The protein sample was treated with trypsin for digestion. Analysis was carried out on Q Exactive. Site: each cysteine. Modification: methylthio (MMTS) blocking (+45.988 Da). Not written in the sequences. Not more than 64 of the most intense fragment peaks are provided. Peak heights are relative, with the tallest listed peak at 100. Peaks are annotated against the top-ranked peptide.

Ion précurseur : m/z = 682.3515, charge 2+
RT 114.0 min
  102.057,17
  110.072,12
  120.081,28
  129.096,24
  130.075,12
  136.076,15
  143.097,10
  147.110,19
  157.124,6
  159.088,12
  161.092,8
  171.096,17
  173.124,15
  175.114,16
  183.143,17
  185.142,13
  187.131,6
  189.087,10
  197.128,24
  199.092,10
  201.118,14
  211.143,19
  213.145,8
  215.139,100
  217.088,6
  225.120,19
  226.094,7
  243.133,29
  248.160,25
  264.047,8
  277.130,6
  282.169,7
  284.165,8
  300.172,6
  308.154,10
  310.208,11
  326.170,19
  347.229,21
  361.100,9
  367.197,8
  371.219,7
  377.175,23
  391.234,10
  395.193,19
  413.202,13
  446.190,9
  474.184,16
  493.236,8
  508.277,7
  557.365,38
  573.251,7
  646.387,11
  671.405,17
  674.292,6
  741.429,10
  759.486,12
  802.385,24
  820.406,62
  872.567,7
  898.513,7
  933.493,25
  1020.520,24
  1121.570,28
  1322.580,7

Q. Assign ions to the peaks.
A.
147.110 y1 +K
248.160 y2 +T
347.229 y3 +V
557.365 y5 +PI
671.405 y6 +N
820.406 y7 +C
933.493 y8 +I
1020.520 y9 +S
1121.570 y10 +T
243.133 b2 +EL
802.385 y7-H2O
225.120 b2-H2O
326.170 b3-H2O
413.202 b4-H2O
102.057 a1
215.139 a2
161.092 int TS-CO
189.087 int TS
211.143 int PI
264.047 int CN
361.100 int CNP
474.184 int ICNP

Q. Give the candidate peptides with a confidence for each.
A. ELTSICNPIVTK
Estimated probability: 99%

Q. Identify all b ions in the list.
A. b2.